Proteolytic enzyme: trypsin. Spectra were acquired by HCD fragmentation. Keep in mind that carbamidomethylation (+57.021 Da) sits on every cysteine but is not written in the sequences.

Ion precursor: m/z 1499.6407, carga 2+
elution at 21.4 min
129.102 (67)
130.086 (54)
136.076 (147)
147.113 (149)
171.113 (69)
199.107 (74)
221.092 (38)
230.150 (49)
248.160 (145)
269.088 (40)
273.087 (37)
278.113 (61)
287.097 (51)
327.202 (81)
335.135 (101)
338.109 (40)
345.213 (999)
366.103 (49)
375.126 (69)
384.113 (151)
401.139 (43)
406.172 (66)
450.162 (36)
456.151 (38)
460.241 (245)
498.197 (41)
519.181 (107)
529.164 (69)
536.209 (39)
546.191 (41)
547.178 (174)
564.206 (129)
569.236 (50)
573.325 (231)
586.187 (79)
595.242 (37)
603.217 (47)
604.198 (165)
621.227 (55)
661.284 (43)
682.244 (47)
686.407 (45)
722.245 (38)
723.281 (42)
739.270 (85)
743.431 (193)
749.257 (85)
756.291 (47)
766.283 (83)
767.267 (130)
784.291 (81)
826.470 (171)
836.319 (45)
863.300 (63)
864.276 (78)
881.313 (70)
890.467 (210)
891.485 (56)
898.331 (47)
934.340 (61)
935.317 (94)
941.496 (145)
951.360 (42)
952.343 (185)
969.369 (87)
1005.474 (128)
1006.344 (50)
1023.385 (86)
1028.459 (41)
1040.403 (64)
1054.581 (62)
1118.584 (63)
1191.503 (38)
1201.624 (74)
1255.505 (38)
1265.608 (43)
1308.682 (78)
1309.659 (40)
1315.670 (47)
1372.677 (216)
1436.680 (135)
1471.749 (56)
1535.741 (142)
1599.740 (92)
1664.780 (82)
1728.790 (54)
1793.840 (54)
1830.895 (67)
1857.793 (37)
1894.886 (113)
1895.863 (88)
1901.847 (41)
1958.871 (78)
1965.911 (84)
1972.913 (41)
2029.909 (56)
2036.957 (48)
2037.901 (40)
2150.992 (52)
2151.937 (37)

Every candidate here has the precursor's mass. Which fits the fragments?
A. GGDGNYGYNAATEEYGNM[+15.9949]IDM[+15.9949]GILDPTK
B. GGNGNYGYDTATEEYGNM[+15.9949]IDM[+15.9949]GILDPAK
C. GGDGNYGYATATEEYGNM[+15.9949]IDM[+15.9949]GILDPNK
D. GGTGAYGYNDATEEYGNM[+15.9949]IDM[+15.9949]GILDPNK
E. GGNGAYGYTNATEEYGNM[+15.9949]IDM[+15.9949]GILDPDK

GGDGNYGYNAATEEYGNM[+15.9949]IDM[+15.9949]GILDPTK, option A.

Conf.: very strong, 99%
Fragment annotation:
129.102: y1-H2O
130.086: y1-NH3
136.076: Imm-Y
147.113: y1
171.113: GI internal
199.107: PT internal
221.092: YG internal
230.150: y2-H2O
248.160: y2
269.088: b4-H2O
278.113: NY internal
287.097: b4
327.202: y3-H2O
335.135: GNY internal
345.213: y3
384.113: b5-NH3
401.139: b5
406.172: GYNA internal
450.162: DGNY internal
460.241: y4
498.197: NYGY internal
536.209: a6
546.191: b6-H2O
547.178: b6-NH3
564.206: b6
573.325: y5
603.217: b7-H2O
604.198: b7-NH3
621.227: b7
686.407: y6
743.431: y7
756.291: a8
766.283: b8-H2O
767.267: b8-NH3
784.291: b8
826.470: y8-CH4SO
881.313: b9-NH3
890.467: y8
898.331: b9
941.496: y9-CH4SO
951.360: b10-H2O
952.343: b10-NH3
969.369: b10
1023.385: b11-NH3
1040.403: b11
1054.581: y10-CH4SO
1118.584: y10
1265.608: y11
1372.677: y13-CH4SO
1436.680: y13
1535.741: y14-CH4SO
1599.740: y14
1664.780: y15-CH4SO
1728.790: y15
1958.871: y17
1965.911: y18-CH4SO
2029.909: y18
2036.957: y19-CH4SO
2150.992: y20-CH4SO